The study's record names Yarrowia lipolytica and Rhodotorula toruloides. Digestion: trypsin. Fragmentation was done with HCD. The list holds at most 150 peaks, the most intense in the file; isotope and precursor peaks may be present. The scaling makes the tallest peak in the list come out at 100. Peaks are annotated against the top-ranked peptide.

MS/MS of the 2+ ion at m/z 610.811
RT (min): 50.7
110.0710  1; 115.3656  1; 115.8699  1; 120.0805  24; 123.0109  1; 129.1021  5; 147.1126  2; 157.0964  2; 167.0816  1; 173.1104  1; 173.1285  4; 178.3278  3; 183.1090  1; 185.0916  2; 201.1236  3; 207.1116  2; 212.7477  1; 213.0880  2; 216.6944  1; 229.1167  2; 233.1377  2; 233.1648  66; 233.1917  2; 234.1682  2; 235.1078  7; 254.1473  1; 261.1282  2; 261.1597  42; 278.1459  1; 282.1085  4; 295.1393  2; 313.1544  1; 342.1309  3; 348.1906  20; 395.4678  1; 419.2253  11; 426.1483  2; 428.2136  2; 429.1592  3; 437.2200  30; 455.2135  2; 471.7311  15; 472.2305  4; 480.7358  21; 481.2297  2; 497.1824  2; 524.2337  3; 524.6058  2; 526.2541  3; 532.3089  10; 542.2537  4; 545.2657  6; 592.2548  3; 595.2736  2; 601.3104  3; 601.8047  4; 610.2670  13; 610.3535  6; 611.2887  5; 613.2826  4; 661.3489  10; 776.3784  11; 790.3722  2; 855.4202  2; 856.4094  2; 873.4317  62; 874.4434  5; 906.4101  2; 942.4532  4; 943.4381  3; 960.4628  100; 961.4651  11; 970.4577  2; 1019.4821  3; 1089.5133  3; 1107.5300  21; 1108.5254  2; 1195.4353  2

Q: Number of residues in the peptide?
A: Residue count: 11.

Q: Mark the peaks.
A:
120.0805 Imm-F
129.1021 y1-H2O
147.1126 y1
157.0964 int. SP-CO
167.0816 int. SP-H2O
185.0916 int. SP
207.1116 int. FS-CO
213.0880 int. PD
233.1648 a2
234.1682 a2 M+1
235.1078 int. FS
261.1597 b2
342.1309 int. PDE
348.1906 b3
419.2253 y4
428.2136 y8-H2O^2
429.1592 int. SPDE
437.2200 y8^2
455.2135 int. PDEL
471.7311 y9-H2O^2
472.2305 y9-H2O^2 M+1
480.7358 y9^2
526.2541 int. PDELA
532.3089 y5
542.2537 b5-H2O
545.2657 y10-H2O^2
601.8047 parent-H2O^2
613.2826 int. PDELAS
661.3489 y6
776.3784 y7
855.4202 b8-H2O
856.4094 y8-NH3
873.4317 b8
942.4532 b9-H2O
943.4381 y9-NH3
960.4628 b9
961.4651 b9 M+1
1089.5133 y10-H2O
1107.5300 y10
1108.5254 y10 M+1

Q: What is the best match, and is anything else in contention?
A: IFSPDELASNK
Match probability: 0.99
Runners-up: none in contention

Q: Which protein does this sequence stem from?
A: BY PROTMAP: gi|647398297|emb|CDR42071.1| RHTO0S06e09450g1_1 [Rhodosporidium toruloides] (FGENESH: predicted gene_3.560, A0A0K3CBI4, Rhodotorula toruloides), residues 471 to 481; it is shared, with other genes numbering 2.

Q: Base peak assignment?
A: The annotation at m/z 960.4628 is b9, which stands for the first 9 residues (IFSPDELAS), charge 1+.

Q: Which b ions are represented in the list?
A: b2, b3, b8 and b9.

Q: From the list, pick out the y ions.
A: y1, y4, y5, y6, y7, y8, y9 and y10.